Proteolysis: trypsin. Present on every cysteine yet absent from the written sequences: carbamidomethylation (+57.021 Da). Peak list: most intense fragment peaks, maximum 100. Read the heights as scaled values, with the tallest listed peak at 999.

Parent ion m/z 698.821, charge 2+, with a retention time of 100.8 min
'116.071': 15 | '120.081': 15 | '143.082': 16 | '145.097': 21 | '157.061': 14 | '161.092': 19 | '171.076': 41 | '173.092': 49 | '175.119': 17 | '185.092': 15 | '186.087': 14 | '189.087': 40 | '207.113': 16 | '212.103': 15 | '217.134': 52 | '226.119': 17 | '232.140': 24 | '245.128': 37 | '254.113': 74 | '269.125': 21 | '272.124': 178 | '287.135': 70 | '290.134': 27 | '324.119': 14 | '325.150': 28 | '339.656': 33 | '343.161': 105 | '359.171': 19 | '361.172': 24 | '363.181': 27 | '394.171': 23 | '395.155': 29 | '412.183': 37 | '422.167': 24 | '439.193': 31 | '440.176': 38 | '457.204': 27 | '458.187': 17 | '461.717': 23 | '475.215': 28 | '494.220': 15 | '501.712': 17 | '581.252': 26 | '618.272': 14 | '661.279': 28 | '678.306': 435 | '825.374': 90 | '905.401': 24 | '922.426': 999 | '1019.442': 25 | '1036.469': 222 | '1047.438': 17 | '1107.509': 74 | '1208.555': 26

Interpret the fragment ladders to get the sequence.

Converting the precursor at m/z 698.821 (2+) to neutral mass gives 1395.627 Da.

y-ion ladder, read starting at the C-terminus, from H2O plus a proton (19.018):
y1 175.119: +156.101 = R
y2 232.140: +57.021 = G
y3 363.181: +131.041 = M
y4 494.220: +131.039 = M
y5 581.252: +87.032 = S
y6 678.306: +97.054 = P
y7 825.374: +147.068 = F
y8 922.426: +97.052 = P
y9 1036.469: +114.043 = N
y10 1107.509: +71.040 = A
y11 1208.555: +101.046 = T
MH+ minus the last y ion: 188.08 = maybe G + M, or S + T; order not shown

b series (read from the N-terminus; start 1.007, a proton):
b2 189.087: +188.080 = maybe G + M, or S + T; order not shown
b3 290.134: +101.047 = T
b4 361.172: +71.038 = A
b5 475.215: +114.043 = N

Together the steps give [188.080]TANPFPSMMGR, with each open stretch written as its mass.

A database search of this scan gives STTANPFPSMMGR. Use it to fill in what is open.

Gap 188.080 -> ST (188.080)
Calculated mass 1395.628 Da; observed 1395.627 Da.

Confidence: firm, 99%
Fragment assignments: 120.08 imm F, 145.10 int TA-28, 161.09 a2, 171.08 b2-18, 173.09 int TA, 175.12 y1, 185.09 int PS, 186.09 int AN, 189.09 b2, 212.10 int NP, 217.13 int PF-28, 232.14 y2, 245.13 int PF, 269.13 int TAN-18, 272.12 b3-18, 287.14 int TAN, 290.13 b3, 339.66 y6^2+, 343.16 b4-18, 359.17 int NPF, 361.17 b4, 363.18 y3, 457.20 b5-18, 458.19 b5-17, 461.72 y8^2+, 475.22 b5, 494.22 y4, 581.25 y5, 661.28 y6-17, 678.31 y6, 825.37 y7, 905.40 y8-17, 922.43 y8, 1019.44 y9-17, 1036.47 y9, 1107.51 y10, 1208.56 y11